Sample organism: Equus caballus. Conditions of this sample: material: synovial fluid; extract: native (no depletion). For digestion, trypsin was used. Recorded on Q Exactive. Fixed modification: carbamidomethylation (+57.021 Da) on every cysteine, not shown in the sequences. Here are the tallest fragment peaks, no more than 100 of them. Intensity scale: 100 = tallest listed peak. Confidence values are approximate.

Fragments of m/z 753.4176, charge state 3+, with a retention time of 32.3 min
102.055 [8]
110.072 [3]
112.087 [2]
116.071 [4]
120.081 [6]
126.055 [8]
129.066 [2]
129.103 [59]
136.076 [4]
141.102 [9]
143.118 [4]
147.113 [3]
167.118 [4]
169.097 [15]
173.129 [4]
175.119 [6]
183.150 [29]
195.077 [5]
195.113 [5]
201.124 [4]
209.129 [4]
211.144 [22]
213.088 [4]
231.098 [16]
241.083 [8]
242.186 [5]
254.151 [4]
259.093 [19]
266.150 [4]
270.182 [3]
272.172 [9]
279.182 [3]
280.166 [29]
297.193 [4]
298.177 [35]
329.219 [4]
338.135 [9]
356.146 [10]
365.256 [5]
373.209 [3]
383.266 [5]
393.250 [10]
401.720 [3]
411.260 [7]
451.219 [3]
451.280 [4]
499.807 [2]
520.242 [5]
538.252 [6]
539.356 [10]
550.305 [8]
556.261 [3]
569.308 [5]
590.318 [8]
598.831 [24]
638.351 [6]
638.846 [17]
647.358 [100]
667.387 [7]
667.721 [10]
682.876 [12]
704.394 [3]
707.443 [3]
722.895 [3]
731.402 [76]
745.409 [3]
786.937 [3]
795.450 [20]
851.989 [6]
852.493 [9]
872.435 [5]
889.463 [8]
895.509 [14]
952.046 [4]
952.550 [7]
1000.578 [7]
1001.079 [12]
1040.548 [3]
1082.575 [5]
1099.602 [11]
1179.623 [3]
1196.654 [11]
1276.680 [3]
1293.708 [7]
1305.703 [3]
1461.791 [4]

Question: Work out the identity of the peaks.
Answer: y1 175.119, y2 272.172, y6 745.409, y6²⁺ 373.209, y7²⁺ 401.720, y8 889.463, y10 1099.602, y10²⁺ 550.305, y11 1196.654, y11²⁺ 598.831, y12 1293.708, y12²⁺ 647.358, y13²⁺ 682.876, y14 1461.791, y14²⁺ 731.402, y15²⁺ 795.450, y16²⁺ 851.989, y17²⁺ 895.509, y18²⁺ 952.046, y19²⁺ 1000.578, y19³⁺ 667.387, b2 259.093, b3 356.146, b5 556.261, y8-NH3 872.435, y10-NH3 1082.575, y11-NH3 1179.623, y11-NH3²⁺ 590.318, y12-NH3 1276.680, y12-H2O²⁺ 638.351, y12-NH3²⁺ 638.846, y14-NH3²⁺ 722.895, y15-NH3²⁺ 786.937, b2-H2O 241.083, b3-H2O 338.135, b4-H2O 451.219, b5-H2O 538.252, a1 102.055, a2 231.098, int PA-CO 141.102, int PP-CO 167.118, int PA 169.097, int LS-CO 173.129, int PL-CO 183.150, int PP 195.113, int LS 201.124, int PL 211.144, int LK 242.186, int PAP 266.150, int PLS-H2O 280.166, int KPA 297.193, int PLS 298.177, int SLK 329.219, int PLSL 411.260, int PLSLK 539.356, R-NH3 immonium 112.087, Y immonium 136.076, y19³⁺ iso1 667.721, y16²⁺ iso1 852.493, y18²⁺ iso1 952.550, y19²⁺ iso1 1001.079

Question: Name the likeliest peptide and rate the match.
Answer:
- EEPLSLKPAPPPISGPGYRPR [0.99]